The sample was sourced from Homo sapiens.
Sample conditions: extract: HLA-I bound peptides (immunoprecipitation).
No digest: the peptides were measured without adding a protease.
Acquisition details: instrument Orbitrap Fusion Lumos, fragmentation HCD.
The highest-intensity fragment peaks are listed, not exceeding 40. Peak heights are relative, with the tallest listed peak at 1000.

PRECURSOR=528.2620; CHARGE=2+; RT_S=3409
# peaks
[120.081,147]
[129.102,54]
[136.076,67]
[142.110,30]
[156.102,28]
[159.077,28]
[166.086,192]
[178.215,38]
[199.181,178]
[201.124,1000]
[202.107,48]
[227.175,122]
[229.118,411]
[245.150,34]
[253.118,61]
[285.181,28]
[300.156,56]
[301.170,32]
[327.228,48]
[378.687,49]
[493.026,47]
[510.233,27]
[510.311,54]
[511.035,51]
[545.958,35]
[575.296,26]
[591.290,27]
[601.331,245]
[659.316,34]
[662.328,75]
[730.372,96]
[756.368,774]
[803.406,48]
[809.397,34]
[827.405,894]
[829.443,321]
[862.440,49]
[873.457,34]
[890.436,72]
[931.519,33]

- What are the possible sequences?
  DIAPRYSSF
Chance of being right: 99%

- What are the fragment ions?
  120.081  imm. F
136.076  imm. Y
166.086  y(1)
201.124  a(2)
229.118  b(2)
253.118  y(2)
300.156  b(3)
378.687  y(6)(2+)
591.290  int(PRYSS)
659.316  y(5)
756.368  y(6)
803.406  b(7)
809.397  y(7)-H2O
827.405  y(7)
862.440  a(8)
890.436  b(8)

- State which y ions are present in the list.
  y1, y2, y5, y6 and y7.